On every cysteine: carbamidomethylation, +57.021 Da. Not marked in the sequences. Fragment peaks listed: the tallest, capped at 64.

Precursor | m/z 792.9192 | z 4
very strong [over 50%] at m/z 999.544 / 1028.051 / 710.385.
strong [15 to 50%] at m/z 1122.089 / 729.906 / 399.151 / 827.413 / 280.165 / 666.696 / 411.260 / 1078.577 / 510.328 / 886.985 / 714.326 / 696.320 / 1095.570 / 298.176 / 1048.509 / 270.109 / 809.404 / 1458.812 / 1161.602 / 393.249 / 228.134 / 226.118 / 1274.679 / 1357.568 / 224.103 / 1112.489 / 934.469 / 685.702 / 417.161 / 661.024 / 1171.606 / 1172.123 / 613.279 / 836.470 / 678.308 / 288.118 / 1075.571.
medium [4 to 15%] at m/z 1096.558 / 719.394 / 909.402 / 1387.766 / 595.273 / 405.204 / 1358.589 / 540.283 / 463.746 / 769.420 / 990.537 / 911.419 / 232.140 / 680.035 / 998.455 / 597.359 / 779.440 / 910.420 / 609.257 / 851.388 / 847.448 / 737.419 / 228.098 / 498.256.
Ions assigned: 710.39 = y6, 847.45 = y7 +H, 934.47 = y8 +S, 1048.51 = y9 +N, 1161.60 = y10 +L, 1274.68 = y11 +L, 1387.77 = y12 +L, 1458.81 = y13 +A, 729.91 = y13^2, 779.44 = y14^2 +V, 836.47 = y15^2 +N, 886.99 = y16^2 +T, 999.54 = y18^2 +PQ, 666.70 = y18^3, 1028.05 = y19^2 +G, 685.70 = y19^3, 1078.58 = y20^2 +T, 719.39 = y20^3, 1122.09 = y21^2 +S, 288.12 = b3 +ESA, 417.16 = b4 +E, 613.28 = b6 +PV, 714.33 = b7 +T, 827.41 = b8 +I, 990.54 = y18-18^2, 270.11 = b3-18, 399.15 = b4-18, 595.27 = b6-18, 696.32 = b7-18, 809.40 = b8-18, 1096.56 = b11-18, 226.12 = int PQ, 228.13 = int LN, 280.17 = int PVT-18, 298.18 = int PVT, 411.26 = int PVTI, 510.33 = int PVTIV, 597.36 = int PVTIVS
Possible identities:
1. ESAEPVTIVSTGPQTNVALLLNSHPELHSK	99%
Elemental formula: C138H226N38O47 | Intensity explained: 73% | Bonds covered: 20 of 29 | Order not shown by the fragments: E1-A3, P5-V6, P13-Q14, P25-K30

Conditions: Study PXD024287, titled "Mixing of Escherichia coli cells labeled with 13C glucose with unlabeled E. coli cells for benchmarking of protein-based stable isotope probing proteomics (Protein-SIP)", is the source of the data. Sample origin: Escherichia coli. Recorded for this sample: strain: K-12; material: cell pellet; medium: M9 minimal medium with glucose. The peptides result from digestion with trypsin. Spectra were acquired by HCD fragmentation; the instrument was Q Exactive Plus.